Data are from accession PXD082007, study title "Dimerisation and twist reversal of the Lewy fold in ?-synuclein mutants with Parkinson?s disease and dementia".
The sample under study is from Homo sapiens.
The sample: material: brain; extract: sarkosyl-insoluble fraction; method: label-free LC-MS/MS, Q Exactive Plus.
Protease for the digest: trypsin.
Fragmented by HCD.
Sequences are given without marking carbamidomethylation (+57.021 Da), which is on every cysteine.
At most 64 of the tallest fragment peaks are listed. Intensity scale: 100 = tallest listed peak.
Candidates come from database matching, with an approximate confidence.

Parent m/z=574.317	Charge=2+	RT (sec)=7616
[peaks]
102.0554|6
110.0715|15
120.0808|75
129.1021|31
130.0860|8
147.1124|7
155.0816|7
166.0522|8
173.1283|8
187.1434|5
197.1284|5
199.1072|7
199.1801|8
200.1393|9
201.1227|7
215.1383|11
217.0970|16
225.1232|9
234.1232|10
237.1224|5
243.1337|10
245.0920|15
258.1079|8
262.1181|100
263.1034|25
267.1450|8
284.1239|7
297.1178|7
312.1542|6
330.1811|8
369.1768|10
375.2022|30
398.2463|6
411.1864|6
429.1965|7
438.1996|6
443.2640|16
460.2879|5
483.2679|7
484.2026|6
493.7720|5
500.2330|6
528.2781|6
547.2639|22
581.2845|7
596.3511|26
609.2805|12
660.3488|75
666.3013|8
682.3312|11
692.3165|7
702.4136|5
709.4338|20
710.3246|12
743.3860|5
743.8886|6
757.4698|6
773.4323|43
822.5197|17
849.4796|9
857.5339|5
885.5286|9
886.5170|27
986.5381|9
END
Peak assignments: 102.0554 is y1-CH4SO; 120.0808 is immonium F; 166.0522 is y1; 199.1072 is y2-CH4SO; 234.1232 is a2; 245.0920 is b2-NH3; 262.1181 is b2; 263.1034 is y2; 375.2022 is b3; 443.2640 is b7^2; 483.2679 is y4-CH4SO; 547.2639 is y4; 596.3511 is y5-CH4SO; 660.3488 is y5; 709.4338 is y6-CH4SO; 757.4698 is b6; 773.4323 is y6; 822.5197 is y7-CH4SO; 857.5339 is a7; 885.5286 is b7; 886.5170 is y7
What it could be: {"FNLILRQPM[Oxidation]": "95%"}
PTMs: oxidation on M9
Elemental formula: C52H86N14O13S
Theoretical neutral mass: 1146.6220 Da
Intensity explained: 60%
Bond coverage: 7 of 8
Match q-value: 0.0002
Species: Homo sapiens
Neutral mass: 1146.619 Da
Order taken from the database: F1-N2